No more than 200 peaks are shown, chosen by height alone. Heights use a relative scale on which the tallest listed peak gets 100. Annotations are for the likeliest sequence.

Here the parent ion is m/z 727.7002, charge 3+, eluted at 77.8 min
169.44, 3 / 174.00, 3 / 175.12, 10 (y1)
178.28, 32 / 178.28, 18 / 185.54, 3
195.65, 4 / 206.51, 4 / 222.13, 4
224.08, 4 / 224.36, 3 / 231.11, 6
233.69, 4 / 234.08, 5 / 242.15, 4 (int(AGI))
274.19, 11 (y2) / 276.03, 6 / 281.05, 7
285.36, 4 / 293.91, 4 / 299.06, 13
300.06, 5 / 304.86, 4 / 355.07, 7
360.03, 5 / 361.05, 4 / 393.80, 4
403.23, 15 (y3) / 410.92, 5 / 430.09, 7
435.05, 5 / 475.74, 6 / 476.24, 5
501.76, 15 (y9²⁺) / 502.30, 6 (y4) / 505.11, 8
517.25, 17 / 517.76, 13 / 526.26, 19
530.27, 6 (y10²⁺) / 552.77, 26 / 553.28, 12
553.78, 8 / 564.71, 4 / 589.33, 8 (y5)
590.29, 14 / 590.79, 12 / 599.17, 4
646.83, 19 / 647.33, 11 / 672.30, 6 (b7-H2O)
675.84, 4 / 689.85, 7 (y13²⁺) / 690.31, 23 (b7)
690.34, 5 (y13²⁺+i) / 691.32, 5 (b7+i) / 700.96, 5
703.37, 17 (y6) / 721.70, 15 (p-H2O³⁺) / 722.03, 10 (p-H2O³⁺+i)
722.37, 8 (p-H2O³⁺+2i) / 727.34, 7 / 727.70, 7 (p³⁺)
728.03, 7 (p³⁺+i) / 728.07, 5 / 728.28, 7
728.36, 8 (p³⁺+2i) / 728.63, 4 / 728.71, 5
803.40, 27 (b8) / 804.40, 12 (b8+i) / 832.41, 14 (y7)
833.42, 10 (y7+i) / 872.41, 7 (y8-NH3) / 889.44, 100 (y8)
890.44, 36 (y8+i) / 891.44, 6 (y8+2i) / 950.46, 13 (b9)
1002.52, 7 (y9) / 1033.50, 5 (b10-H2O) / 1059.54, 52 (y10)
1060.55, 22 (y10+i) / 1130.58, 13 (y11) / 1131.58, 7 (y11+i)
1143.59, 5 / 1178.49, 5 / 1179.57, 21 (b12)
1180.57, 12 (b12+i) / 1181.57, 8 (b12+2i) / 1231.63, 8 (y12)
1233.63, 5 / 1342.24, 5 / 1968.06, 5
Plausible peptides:
1) M(+15.99)SGVDAIIFTAGIGENSVEVR: high
Modifications: oxidation on M1; Formula: C93H153N25O33S; Monoisotopic mass: 2180.0783 Da; Error: +0.2 ppm; Explained intensity: 58%; Backbone bonds with an ion: 14 of 20; Species: Bacillus subtilis

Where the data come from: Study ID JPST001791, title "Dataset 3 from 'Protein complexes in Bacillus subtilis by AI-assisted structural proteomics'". Sample from Bacillus subtilis subsp. subtilis str. 168. The sample: strain: 168; material: cells, soluble proteome; treatment: in-cell crosslinking with DSSO; extract: crosslinked peptides enriched by cation exchange and size exclusion chromatography. The peptides come from proteins digested with trypsin. Instrument = Orbitrap Fusion Lumos.